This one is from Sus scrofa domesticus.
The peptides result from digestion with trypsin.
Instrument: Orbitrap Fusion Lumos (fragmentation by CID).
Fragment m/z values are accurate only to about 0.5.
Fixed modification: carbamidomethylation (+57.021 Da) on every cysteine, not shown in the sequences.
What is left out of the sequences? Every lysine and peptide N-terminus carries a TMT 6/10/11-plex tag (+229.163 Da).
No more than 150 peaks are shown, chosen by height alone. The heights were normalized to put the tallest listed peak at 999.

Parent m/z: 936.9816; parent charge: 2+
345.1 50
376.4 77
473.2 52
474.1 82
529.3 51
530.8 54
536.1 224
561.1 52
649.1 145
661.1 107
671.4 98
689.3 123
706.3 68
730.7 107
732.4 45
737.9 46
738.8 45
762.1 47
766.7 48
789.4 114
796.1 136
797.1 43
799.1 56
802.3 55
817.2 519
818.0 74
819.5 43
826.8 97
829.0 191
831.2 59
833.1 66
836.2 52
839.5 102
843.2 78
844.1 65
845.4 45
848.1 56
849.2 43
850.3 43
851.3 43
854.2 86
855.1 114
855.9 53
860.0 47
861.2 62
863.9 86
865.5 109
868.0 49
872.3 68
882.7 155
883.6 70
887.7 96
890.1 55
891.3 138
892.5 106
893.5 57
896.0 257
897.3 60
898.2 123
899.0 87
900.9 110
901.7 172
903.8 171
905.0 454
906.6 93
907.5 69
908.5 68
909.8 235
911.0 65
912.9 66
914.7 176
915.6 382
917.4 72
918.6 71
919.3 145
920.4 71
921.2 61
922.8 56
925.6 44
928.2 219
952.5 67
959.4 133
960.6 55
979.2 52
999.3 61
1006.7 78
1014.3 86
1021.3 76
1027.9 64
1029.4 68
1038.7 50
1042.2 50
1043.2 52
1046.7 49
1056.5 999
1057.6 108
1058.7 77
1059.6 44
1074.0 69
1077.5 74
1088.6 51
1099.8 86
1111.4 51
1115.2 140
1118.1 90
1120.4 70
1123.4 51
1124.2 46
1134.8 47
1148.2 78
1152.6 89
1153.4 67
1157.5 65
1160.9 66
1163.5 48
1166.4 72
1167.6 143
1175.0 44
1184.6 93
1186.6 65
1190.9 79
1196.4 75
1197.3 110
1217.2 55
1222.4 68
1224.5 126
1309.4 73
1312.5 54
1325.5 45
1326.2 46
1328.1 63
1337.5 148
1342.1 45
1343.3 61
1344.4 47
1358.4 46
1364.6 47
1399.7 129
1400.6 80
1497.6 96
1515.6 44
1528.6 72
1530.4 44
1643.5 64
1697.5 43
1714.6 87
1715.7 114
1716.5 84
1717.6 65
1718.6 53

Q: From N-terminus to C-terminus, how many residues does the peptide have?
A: Number of residues: 11.

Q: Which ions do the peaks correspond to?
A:
y2	536.1
y3	649.1
y4	796.1
y5	959.4
y6	1056.5
y7	1184.6
y9	1399.7
y10	1528.6
b1	345.1
b2	474.1
b3	561.1
b4	689.3
b5	817.2
b7	1077.5
b8	1224.5
b9	1337.5
b10	1497.6
b6-NH3	897.3
a4	661.1
precursor-H2O++	928.2
y4 M+1	797.1
y5 M+1	960.6
y6 M+1	1057.6
y9 M+1	1400.6

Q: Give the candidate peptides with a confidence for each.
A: DESQQPYFLCK
How sure: confident